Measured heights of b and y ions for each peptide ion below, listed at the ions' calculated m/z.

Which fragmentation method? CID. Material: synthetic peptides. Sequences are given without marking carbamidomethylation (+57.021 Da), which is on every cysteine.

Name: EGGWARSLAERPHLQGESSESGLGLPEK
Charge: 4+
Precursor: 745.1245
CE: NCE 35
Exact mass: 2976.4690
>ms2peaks
276.155, 200 (y2) | 328.703, 200 (y6^2+) | 357.213, 100 (y7^2+) | 373.208, 4299 (y3) | 400.729, 400 (y8^2+) | 430.172, 100 (b4) | 465.251, 200 (y9^2+) | 483.244, 100 (b13^3+) |
486.292, 1300 (y4) | 501.209, 100 (b5) | 520.939, 400 (b14^3+) | 543.314, 4600 (y5) | 552.283, 400 (y11^2+) | 563.625, 1801 (b15^3+) | 582.633, 500 (b16^3+) | 588.964, 200 (y17^3+) |
607.307, 900 (b11^2+) | 616.804, 700 (y12^2+) | 625.647, 5498 (b17^3+) | 645.315, 700 (y13^2+) | 654.657, 2200 (b18^3+) | 655.834, 1500 (b12^2+) | 656.398, 1801 (y6) | 657.310, 1000 (b6) |
683.668, 1899 (b19^3+) | 707.691, 700 (y20^3+) | 709.344, 1400 (y14^2+) | 713.419, 6699 (y7) | 724.363, 2700 (b13^2+) | 726.682, 8198 (b20^3+) | 755.693, 1400 (b21^3+) | 765.886, 700 (y15^2+) |
774.396, 200 (y22^3+) | 774.700, 4700 (b22^3+) | 780.905, 2000 (b14^2+) | 800.451, 5498 (y8) | 812.395, 1300 (b23^3+) | 826.430, 800 (y23^3+) | 831.402, 10000 (b24^3+) | 834.415, 400 (y16^2+) |
844.934, 1600 (b15^2+) | 850.109, 800 (y24^3+) | 857.426, 700 (b8) | 869.097, 6802 (b25^3+) | 873.445, 900 (b16^2+) | 882.942, 700 (y17^2+) | 901.448, 900 (b26^3+) | 928.464, 500 (b9) |
929.494, 2800 (y9) | 931.142, 700 (y26^3+) | 937.966, 3101 (b17^2+) | 944.462, 1801 (b27^3+) | 950.149, 700 (y27^3+) | 960.992, 400 (y18^2+) | 981.482, 1200 (b18^2+) | 1016.526, 2300 (y10) |
1024.999, 500 (b19^2+) | 1025.514, 600 (y19^2+) | 1061.032, 800 (y20^2+) | 1089.520, 2000 (b20^2+) | 1103.558, 1000 (y11) | 1133.036, 200 (b21^2+) | 1161.547, 2500 (b22^2+) | 1218.089, 100 (b23^2+) |
1246.599, 800 (b24^2+) | 1289.622, 400 (y13) | 1303.141, 200 (b25^2+)

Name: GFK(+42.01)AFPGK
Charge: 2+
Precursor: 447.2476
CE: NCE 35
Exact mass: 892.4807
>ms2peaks
147.113, 200 (y1) | 204.134, 600 (y2) | 205.097, 1300 (b2) | 301.187, 7002 (y3) | 345.203, 6699 (y6^2+) | 375.203, 8799 (b3) | 418.737, 700 (y7^2+) | 519.293, 10000 (y5) |
593.308, 4399 (b5) | 689.398, 5000 (y6) | 690.361, 1801 (b6) | 747.382, 300 (b7)

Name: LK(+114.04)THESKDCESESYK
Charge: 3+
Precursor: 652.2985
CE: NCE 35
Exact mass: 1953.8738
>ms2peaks
310.176, 200 (y2) | 356.229, 1100 (b2) | 362.193, 100 (b5^2+) | 397.208, 1000 (y3) | 451.682, 300 (y7^2+) | 457.277, 400 (b3) | 469.756, 900 (b7^2+) | 509.195, 300 (y8^2+) |
526.251, 200 (y4) | 527.270, 1600 (b8^2+) | 573.243, 500 (y9^2+) | 594.336, 1000 (b4) | 607.285, 900 (b9^2+) | 613.283, 1300 (y5) | 616.759, 5200 (y10^2+) | 671.806, 1100 (b10^2+) |
681.280, 700 (y11^2+) | 723.378, 2000 (b5) | 742.325, 1000 (y6) | 749.809, 2500 (y12^2+) | 779.844, 1500 (b12^2+) | 800.333, 10000 (y13^2+) | 810.410, 500 (b6) | 823.360, 1000 (b13^2+) |
902.356, 1300 (y7) | 904.891, 700 (b14^2+) | 921.402, 1400 (y14^2+) | 938.505, 300 (b7) | 1017.383, 1700 (y8) | 1145.478, 100 (y9) | 1232.510, 200 (y10) | 1361.553, 300 (y11)